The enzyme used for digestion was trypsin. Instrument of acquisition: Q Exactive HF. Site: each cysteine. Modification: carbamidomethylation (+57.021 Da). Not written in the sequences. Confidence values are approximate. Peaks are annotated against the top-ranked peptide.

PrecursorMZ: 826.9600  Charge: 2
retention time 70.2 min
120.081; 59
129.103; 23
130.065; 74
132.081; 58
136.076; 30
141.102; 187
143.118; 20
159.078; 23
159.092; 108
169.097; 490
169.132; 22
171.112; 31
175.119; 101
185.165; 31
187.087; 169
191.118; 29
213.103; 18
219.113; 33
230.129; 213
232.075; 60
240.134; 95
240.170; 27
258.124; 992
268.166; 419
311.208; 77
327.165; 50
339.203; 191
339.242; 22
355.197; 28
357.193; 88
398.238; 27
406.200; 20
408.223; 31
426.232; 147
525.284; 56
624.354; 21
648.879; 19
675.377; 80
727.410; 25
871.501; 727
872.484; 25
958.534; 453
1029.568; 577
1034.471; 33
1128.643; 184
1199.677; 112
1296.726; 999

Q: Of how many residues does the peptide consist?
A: Peptide length = 16 residues.

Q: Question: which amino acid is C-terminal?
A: Arginine (R)

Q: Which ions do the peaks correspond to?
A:
- y13, 1296.726
- b2, 258.124
- y8, 871.501
- y10, 1029.568
- internal-PA, 169.097
- y9, 958.534
- internal-VPA, 268.166
- a2, 230.129
- internal-PAVA, 339.203
- internal-PA-CO, 141.102
- y11, 1128.643
- internal-PAVAS, 426.232
- y12, 1199.677
- imm W, 159.092
- y1, 175.119
- b3, 357.193
- y6, 675.377
- b5, 525.284
- internal-AV, 171.112
- internal-VASP, 355.197
- internal-AS, 159.078
- b6, 624.354
- internal-AV-CO, 143.118

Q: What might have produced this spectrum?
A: {"AWVPAVASPVSTAQLR": "firm"}

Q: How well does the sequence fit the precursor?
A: Against the calculated m/z of 826.9596, the error is +0.5 ppm.

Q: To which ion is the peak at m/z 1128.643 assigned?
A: Ion y11 is the peak at m/z 1128.643: the last 11 residues (VASPVSTAQLR), charge 1+.